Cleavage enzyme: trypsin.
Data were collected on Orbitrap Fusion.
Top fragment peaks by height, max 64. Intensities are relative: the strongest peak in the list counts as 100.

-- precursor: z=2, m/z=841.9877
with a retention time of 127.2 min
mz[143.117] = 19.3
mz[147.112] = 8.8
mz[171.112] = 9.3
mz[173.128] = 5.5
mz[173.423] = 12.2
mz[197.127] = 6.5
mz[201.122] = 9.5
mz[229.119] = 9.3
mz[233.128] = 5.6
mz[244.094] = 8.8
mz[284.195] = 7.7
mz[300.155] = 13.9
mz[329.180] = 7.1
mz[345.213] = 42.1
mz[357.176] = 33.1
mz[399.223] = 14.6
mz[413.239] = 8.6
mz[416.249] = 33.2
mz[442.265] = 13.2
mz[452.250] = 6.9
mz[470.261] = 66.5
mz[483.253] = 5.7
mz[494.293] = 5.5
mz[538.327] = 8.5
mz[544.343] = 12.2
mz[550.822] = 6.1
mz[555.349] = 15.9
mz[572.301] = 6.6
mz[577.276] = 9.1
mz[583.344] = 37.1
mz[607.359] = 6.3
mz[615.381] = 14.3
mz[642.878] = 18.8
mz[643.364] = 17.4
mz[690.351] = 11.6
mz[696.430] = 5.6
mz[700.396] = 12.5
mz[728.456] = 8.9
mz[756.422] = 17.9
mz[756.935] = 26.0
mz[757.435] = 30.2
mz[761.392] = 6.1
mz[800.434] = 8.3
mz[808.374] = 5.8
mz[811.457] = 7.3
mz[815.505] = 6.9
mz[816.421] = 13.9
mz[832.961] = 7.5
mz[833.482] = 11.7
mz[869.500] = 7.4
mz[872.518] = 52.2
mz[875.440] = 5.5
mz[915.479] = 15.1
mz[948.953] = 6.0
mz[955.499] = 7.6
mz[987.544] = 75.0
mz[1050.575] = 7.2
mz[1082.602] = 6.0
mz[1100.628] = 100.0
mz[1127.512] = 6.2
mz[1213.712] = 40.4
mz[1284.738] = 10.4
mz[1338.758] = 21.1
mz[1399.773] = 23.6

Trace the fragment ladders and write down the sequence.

The precursor has m/z 841.9877 and charge 2+, which gives a neutral mass of 1681.961 Da.

y ions read from the C-terminal end; the starting point is water plus a proton (19.018):
y1 147.112: +128.094 = K
y3 345.213: +198.101 = a gap that fits P + T (order open)
y4 416.249: +71.036 = A
y5 544.343: +128.094 = K
y6 615.381: +71.038 = A
y7 728.456: +113.075 = L/I
y8 815.505: +87.049 = S
y9 872.518: +57.013 = G
y10 987.544: +115.026 = D
y11 1100.628: +113.084 = L/I
y12 1213.712: +113.084 = L/I
y13 1284.738: +71.026 = A
y14 1399.773: +115.035 = D
From the final y ion to the whole peptide (MH+): 283.20 = unidentified residues

We read the b series from the N-terminus, starting from a proton (1.007):
b2 171.112: +170.105 = a gap that fits A + V, or G + L/I (order open)
b3 284.195: +113.083 = L/I
b4 399.223: +115.028 = D
b5 470.261: +71.038 = A
b6 583.344: +113.083 = L/I
b7 696.430: +113.086 = L/I
b8 811.457: +115.027 = D
b10 955.499: +144.042 = a gap that fits G + S (order open)
b(n) 1338.758: +383.259 = unidentified residues
Subtracting water and the last b ion from MH+: 326.20 = unidentified residues

These steps get as far as [170.105]LDALLDGSLAKA[198.101]K, leaving the gaps open. I and L are not distinguished.

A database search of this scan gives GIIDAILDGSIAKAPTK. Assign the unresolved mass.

The gap of 170.105 is GI, calculated 170.106.
The gap of 198.101 is PT, calculated 198.100.
Calculated mass 1681.961 Da; observed 1681.961 Da.

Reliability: secure
Ion assignments: 143.117 (a2) | 147.112 (y1) | 171.112 (b2) | 173.128 (int. SI-CO) | 201.122 (int. SI) | 229.119 (int. ID) | 284.195 (b3) | 300.155 (int. IDA) | 329.180 (int. GSIA) | 345.213 (y3) | 399.223 (b4) | 413.239 (int. IIDA) | 416.249 (y4) | 442.265 (a5) | 452.250 (b5-H2O) | 470.261 (b5) | 544.343 (y5) | 550.822 (y11^2) | 555.349 (a6) | 583.344 (b6) | 607.359 (y12^2) | 615.381 (y6) | 642.878 (y13^2) | 696.430 (b7) | 700.396 (y14^2) | 728.456 (y7) | 756.935 (y15^2) | 757.435 (y15^2 M+1) | 811.457 (b8) | 815.505 (y8) | 833.482 (p-NH3^2) | 872.518 (y9) | 955.499 (b10) | 987.544 (y10) | 1050.575 (b11-H2O) | 1100.628 (y11) | 1213.712 (y12) | 1284.738 (y13) | 1338.758 (b14) | 1399.773 (y14)